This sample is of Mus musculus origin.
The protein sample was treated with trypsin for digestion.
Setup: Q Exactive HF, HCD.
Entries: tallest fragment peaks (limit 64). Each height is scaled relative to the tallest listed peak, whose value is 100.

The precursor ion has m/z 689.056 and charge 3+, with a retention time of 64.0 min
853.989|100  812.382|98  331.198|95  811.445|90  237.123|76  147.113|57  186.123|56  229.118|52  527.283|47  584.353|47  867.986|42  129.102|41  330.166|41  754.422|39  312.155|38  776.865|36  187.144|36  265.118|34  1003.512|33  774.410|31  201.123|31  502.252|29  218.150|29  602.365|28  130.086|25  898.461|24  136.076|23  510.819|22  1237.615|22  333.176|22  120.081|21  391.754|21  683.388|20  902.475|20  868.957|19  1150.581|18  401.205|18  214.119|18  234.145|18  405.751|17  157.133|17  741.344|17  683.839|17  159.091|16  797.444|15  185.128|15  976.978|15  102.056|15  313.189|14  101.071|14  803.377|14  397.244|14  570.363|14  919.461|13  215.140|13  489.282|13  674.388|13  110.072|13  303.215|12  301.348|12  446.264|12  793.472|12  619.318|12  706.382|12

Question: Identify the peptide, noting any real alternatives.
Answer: VRRTTPVPLFPNENLPSK, probability 99%

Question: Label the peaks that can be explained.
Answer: y3 (331.198), b14²⁺ (811.445), y1 (147.113), b10²⁺ (584.353), b15²⁺ (867.986), y1-H2O (129.102), b13²⁺ (754.422), y1-NH3 (130.086), y8 (898.461), b9²⁺ (510.819), b2-NH3²⁺ (120.081), prec-NH3³⁺ (683.388), y7²⁺ (401.205), y2 (234.145), b7²⁺ (405.751), imm E (102.056), y3-H2O (313.189), b7-NH3 (793.472)